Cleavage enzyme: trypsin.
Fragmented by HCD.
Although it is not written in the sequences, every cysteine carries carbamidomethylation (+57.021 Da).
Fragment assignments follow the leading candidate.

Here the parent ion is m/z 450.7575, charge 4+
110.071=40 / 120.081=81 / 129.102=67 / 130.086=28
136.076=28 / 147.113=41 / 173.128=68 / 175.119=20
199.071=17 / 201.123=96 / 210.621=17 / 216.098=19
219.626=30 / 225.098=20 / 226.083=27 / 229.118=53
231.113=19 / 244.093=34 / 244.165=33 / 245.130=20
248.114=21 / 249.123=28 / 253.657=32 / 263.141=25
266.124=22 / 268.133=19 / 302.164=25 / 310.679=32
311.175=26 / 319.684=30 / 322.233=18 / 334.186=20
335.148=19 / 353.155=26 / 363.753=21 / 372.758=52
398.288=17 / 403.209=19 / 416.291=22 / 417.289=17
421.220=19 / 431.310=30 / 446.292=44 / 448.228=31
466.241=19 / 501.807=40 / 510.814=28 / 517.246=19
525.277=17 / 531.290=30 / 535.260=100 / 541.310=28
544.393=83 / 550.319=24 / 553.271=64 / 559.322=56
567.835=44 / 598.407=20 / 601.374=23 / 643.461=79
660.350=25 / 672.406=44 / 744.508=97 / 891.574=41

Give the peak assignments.
110.071 → imm. H
120.081 → imm. F
129.102 → y1-H2O+
130.086 → y1-NH3+
147.113 → y1+
173.128 → internal SL-CO
201.123 → internal SL
216.098 → internal NE-CO
225.098 → internal HS
226.083 → internal NE-H2O
231.113 → internal FT-H2O
244.093 → internal NE
248.114 → b3-H2O+
249.123 → internal FT
266.124 → b3+
268.133 → b6-H2O++
322.233 → y5++
335.148 → b4-H2O+
353.155 → b4+
363.753 → y6-H2O++
372.758 → y6++
398.288 → internal IRK
431.310 → y3+
446.292 → y7++
448.228 → b5-H2O+
466.241 → b5+
501.807 → y8-H2O++
510.814 → y8++
525.277 → a6+
535.260 → b6-H2O+
544.393 → y4+
553.271 → b6+
559.322 → y9-NH3++
567.835 → y9++
643.461 → y5+
744.508 → y6+
891.574 → y7+

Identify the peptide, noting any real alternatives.
GAHSLSLNEFTVIRKK (0.99)